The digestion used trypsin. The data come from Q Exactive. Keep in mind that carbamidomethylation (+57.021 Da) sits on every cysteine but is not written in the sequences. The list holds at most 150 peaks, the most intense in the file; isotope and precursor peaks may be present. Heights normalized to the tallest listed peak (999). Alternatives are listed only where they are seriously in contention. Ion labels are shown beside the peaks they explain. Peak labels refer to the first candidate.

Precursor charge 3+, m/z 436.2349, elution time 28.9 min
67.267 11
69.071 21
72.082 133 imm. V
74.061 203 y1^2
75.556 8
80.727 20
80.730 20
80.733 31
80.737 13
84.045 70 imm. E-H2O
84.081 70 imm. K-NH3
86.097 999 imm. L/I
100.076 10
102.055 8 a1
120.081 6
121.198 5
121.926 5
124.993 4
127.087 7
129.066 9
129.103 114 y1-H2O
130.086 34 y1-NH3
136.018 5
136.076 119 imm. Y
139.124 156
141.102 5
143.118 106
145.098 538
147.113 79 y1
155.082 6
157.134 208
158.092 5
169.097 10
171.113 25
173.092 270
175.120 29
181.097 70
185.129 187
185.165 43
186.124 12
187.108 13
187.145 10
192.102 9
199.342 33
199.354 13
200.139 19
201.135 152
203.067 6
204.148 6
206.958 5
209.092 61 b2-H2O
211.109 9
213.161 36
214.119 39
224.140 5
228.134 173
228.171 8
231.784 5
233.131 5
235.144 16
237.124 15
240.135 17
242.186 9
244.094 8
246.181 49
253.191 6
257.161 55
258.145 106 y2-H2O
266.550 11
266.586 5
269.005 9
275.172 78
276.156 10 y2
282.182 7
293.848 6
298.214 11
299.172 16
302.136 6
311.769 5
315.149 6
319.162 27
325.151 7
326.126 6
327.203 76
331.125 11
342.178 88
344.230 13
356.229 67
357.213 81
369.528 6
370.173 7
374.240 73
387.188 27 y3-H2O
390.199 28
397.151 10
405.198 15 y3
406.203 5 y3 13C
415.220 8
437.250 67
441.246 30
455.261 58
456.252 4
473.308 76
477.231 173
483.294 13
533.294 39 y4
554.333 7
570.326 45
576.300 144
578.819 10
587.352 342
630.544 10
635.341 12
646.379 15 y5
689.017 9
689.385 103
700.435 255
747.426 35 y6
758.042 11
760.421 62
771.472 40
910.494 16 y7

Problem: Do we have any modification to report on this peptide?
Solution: No, nothing to report.

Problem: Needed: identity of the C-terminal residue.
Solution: Lysine (K)

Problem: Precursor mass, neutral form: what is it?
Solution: That works out to 1305.683 Da: (m/z − 1.00728) × 3.

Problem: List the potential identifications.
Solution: EPAVYTIKEEK (99%)
Looks chimeric with: TAINVQVK, 2+, precursor 436.76. Ions: b2 173.092 | y2 246.181 | y3 374.240 | y4 473.308 | y5 587.352 | y6 700.435 | y7 771.472